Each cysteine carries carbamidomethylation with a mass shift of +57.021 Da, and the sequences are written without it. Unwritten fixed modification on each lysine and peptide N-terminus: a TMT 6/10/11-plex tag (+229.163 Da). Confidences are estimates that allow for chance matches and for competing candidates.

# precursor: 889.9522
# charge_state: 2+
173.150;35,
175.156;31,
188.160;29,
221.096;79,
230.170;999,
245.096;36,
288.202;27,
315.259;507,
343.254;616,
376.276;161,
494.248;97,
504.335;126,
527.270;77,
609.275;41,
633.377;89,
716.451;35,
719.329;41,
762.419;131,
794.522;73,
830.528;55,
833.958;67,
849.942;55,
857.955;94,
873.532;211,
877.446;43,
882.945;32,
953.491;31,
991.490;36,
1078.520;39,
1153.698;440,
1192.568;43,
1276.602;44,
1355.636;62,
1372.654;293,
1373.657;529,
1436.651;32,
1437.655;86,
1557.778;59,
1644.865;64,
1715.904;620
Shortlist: {"IPM[Oxidation]NSNDEEQK": "99%"}
Modifications: oxidation on M3
Theoretical neutral mass: 1777.8922 Da
Explained intensity: 53%
Bonds covered: 9 of 10
Source protein: Valine--tRNA ligase (valS, Q931Q1)
Protein positions: 652-662
Protein's organism: Staphylococcus aureus
Observed mass: 1777.890 Da
Residues the ladder does not order: P2-M3
Fragment assignments: 230.170 intact tag; 343.254 b1; 315.259 a1; 1372.654 y10-CH4SO; 376.276 y1; 762.419 y4; 504.335 y2; 857.955 p-CH4SO++; 633.377 y3; 877.446 y5; 1192.568 y8; 1078.520 y7; 991.490 y6; 1436.651 y10; 953.491 b7-CH4SO

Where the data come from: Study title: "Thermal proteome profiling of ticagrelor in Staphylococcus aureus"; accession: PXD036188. The sample derives from Staphylococcus aureus. Cells or lysate treated with ticagrelor doses, heated across a temperature range; soluble protein collected, processed by modified SP3, trypsin-digested, TMT-labelled, analysed by shotgun LC-MS/MS on a Q Exactive Orbitrap. Conditions of this sample: tmt mix: ticagrelor doses and temperatures (2D thermal proteome profiling). Digestion: trypsin. Data acquired on Q Exactive.